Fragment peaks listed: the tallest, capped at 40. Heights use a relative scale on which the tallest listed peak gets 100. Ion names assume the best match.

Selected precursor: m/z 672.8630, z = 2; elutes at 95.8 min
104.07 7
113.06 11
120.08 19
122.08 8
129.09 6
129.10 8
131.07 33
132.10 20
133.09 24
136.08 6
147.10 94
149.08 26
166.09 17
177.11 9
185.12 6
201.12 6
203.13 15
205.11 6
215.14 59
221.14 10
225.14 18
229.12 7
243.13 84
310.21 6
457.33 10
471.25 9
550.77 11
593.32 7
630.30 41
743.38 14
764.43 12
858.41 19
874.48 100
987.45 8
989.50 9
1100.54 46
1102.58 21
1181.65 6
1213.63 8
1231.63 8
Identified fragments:
132.10: y1+
874.48: y7+
989.50: y8+
1102.58: y9+
1231.63: y10+
243.13: b2+
471.25: b4+
1100.54: b9+
550.77: b9++
1213.63: b10+
215.14: a2+
201.12: internal LD-CO
229.12: internal LD
630.30: internal PRFND
743.38: internal PRFNDI
120.08: imm(F)
Proposed sequence: IELDPRFNDIL (99%)
Chemical formula: C61H97N15O19
Monoisotopic mass: 1343.7085 Da
Error: +2.2 ppm
Matched intensity: 55%
Bonds covered: 6 of 10

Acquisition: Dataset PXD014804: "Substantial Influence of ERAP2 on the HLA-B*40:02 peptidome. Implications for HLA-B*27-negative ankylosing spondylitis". Sample origin: Homo sapiens. Recorded for this sample: strain: HMy2.C1R transfected with HLA-B*40:02; material: B lymphoblastoid cells; extract: HLA class I-bound peptides (W6/32 immunoaffinity, acid elution). No protease step here; the peptides were measured undigested. How were the spectra acquired? On Q Exactive, using HCD.